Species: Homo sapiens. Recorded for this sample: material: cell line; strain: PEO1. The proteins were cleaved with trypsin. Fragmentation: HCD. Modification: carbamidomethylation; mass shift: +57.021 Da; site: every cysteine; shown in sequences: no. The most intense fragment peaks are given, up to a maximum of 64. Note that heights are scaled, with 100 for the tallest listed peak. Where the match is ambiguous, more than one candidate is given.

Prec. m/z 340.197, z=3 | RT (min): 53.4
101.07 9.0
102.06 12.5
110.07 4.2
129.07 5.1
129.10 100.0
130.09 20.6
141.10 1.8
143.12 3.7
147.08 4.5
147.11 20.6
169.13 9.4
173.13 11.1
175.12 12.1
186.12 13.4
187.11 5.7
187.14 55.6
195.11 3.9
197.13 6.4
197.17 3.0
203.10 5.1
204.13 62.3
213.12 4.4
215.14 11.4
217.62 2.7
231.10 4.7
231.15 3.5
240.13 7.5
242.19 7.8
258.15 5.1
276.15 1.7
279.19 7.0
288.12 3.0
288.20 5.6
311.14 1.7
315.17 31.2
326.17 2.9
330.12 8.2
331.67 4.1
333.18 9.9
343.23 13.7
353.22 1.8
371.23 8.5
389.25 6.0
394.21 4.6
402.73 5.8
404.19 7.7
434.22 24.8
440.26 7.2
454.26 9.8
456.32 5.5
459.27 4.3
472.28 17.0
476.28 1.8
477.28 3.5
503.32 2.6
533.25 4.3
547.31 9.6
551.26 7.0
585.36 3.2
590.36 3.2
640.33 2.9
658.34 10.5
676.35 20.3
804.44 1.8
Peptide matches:
- TLKEITEGK (99%)
PTMs: none | Calculated monoisotopic mass: 1017.5706 Da | Matched intensity: 77% | Protein: Uridine-cytidine kinase 2 (UCK2, Q9BZX2) | Order not fixed by the main ion series: none
Fragment annotation:
101.07 9.0 = n/a
102.06 12.5 = immonium E
110.07 4.2 = n/a
129.07 5.1 = n/a
129.10 100.0 = y(1)-H2O
130.09 20.6 = y(1)-NH3
141.10 1.8 = n/a
143.12 3.7 = n/a
147.08 4.5 = n/a
147.11 20.6 = y(1)
169.13 9.4 = n/a
173.13 11.1 = n/a
175.12 12.1 = n/a
186.12 13.4 = y(2)-H2O
187.11 5.7 = y(2)-NH3
187.14 55.6 = a(2)
195.11 3.9 = n/a
197.13 6.4 = b(2)-H2O
197.17 3.0 = n/a
203.10 5.1 = TE-CO internal
204.13 62.3 = y(2)
213.12 4.4 = n/a
215.14 11.4 = b(2)
217.62 2.7 = y(4)²⁺
231.10 4.7 = TE internal
231.15 3.5 = n/a
240.13 7.5 = KE-H2O internal
242.19 7.8 = LK internal
258.15 5.1 = KE internal
276.15 1.7 = n/a
279.19 7.0 = n/a
288.12 3.0 = TEG internal
288.20 5.6 = n/a
311.14 1.7 = n/a
315.17 31.2 = y(3)-H2O
326.17 2.9 = n/a
330.12 8.2 = n/a
331.67 4.1 = n/a
333.18 9.9 = y(3)
343.23 13.7 = b(3)
353.22 1.8 = LKE-H2O internal
371.23 8.5 = LKE internal
389.25 6.0 = n/a
394.21 4.6 = y(7)-NH3²⁺
402.73 5.8 = y(7)²⁺
404.19 7.7 = n/a
434.22 24.8 = y(4)
440.26 7.2 = n/a
454.26 9.8 = b(4)-H2O
456.32 5.5 = n/a
459.27 4.3 = y(8)²⁺
472.28 17.0 = b(4)
476.28 1.8 = n/a
477.28 3.5 = n/a
503.32 2.6 = n/a
533.25 4.3 = n/a
547.31 9.6 = y(5)
551.26 7.0 = n/a
585.36 3.2 = b(5)
590.36 3.2 = n/a
640.33 2.9 = n/a
658.34 10.5 = y(6)-H2O
676.35 20.3 = y(6)
804.44 1.8 = y(7)